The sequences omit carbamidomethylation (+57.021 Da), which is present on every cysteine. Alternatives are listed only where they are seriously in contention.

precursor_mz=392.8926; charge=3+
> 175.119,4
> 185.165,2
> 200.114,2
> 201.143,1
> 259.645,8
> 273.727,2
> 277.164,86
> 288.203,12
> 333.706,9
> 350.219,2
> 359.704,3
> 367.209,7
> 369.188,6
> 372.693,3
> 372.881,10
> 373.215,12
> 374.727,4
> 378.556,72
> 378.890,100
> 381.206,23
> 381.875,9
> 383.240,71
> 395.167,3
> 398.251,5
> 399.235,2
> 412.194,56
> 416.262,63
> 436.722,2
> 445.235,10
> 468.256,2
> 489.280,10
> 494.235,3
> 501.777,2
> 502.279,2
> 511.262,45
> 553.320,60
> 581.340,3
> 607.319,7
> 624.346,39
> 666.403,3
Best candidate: (carb)-RPDVLHQLR
Match probability: 80%
Precursor neutral mass: 1175.656 Da
What each peak is: y1 = 175.119 | y2 = 288.203 | y3 = 416.262 | y4 = 553.320 | y4^2 = 277.164 | y5 = 666.403 | y5^2 = 333.706 | y6^2 = 383.240 | y8^2 = 489.280 | b1 = 200.114 | b3 = 412.194 | b4 = 511.262 | b5 = 624.346 | b6^2 = 381.206 | b7^2 = 445.235 | b8^2 = 501.777 | y3-18 = 398.251 | y3-17 = 399.235 | y6-17^2 = 374.727 | b3-17 = 395.167 | b4-17 = 494.235 | b5-17 = 607.319 | b6-17^2 = 372.693 | b7-17^2 = 436.722 | int VLH = 350.219 | b8^2+i = 502.279

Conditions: The sample was taken from Mus musculus. Sample details: genotype: humanized sickle cell disease (Townes); material: urinary exosomes. Proteolysis: trypsin. Setup: LTQ Orbitrap, CID.